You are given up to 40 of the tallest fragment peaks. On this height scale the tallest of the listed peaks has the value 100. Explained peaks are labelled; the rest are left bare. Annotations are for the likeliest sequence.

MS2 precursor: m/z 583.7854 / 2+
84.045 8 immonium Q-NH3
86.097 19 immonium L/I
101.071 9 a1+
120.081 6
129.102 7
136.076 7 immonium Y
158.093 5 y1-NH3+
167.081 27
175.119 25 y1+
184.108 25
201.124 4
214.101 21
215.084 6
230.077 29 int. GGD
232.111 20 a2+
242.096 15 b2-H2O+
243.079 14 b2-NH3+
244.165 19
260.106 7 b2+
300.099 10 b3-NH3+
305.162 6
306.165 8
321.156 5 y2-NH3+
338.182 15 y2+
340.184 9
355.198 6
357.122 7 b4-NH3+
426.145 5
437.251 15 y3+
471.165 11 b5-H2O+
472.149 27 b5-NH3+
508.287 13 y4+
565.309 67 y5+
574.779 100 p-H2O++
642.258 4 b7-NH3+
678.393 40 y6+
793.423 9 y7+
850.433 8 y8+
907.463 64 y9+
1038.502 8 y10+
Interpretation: QMGGDLGAVYR
Estimated confidence: 0.99
Elemental formula: C49H79N15O16S; Matched intensity: 79%; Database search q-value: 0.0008; Organism: Psylliodes chrysocephalus; Observed mass: 1165.556 Da; Order not fixed by the main ion series: none

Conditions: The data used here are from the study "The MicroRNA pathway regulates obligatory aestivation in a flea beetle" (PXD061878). Sample species: Psylliodes chrysocephalus. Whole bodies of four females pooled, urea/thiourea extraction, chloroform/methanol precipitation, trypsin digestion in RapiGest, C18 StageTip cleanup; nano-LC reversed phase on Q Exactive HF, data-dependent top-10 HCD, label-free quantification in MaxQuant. Sample conditions: material: whole body, adult females (pool of 4). The proteins had been digested by trypsin. The experiment used HCD for fragmentation.